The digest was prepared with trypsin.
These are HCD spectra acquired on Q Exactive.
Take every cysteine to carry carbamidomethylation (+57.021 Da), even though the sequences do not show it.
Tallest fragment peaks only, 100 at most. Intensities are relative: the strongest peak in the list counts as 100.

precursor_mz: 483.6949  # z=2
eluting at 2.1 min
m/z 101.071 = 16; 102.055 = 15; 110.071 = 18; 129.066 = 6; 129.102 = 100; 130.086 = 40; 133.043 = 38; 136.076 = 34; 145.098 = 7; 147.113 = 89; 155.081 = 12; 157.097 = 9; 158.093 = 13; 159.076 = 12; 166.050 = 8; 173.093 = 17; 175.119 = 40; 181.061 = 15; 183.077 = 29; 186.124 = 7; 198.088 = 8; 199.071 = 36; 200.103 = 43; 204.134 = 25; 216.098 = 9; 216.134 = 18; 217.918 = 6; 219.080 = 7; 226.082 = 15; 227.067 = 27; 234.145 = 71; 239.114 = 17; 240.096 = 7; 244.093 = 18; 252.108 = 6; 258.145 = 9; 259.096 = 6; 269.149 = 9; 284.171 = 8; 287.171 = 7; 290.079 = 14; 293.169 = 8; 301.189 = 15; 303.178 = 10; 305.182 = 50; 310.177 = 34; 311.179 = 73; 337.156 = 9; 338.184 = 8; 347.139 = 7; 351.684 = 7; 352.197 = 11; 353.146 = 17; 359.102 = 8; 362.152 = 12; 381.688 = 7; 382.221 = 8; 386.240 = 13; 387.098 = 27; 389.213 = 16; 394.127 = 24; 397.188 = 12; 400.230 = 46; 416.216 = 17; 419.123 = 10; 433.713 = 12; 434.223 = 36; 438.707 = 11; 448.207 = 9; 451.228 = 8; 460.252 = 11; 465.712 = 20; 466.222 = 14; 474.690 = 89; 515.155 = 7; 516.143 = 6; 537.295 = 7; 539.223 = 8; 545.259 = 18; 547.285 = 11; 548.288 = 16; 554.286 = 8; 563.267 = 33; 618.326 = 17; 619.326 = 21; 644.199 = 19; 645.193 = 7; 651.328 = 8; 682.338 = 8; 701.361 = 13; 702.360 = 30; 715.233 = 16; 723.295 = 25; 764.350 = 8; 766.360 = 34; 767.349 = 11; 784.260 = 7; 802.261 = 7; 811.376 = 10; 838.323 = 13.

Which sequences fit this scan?
QDCEEASK (0.99)

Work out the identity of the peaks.
a1 (101.071), imm E (102.055), y1-H2O (129.102), y1-NH3 (130.086), imm C(cam) (133.043), y1 (147.113), a2 (216.098), y2-H2O (216.134), b2-H2O (226.082), b2-NH3 (227.067), y2 (234.145), b2 (244.093), y3-H2O (287.171), y3 (305.182), y6-H2O++ (353.146), y6++ (362.152), b3-NH3 (387.098), y4-H2O (416.216), int. CEE (419.123), y4 (434.223), parent-H2O++ (474.690), b4-H2O (515.155), b4-NH3 (516.143), y5-H2O (545.259), y5 (563.267), b5-H2O (644.199), b6-H2O (715.233), y6 (723.295), b7-H2O (802.261), y7 (838.323)
Probable second peptide in the scan: AQM(+15.99)ASAGQGK/2 at m/z 482.73, with b2 (200.103), y2 (204.134), b3 (347.139), y4 (389.213), y5 (460.252), y6 (547.285)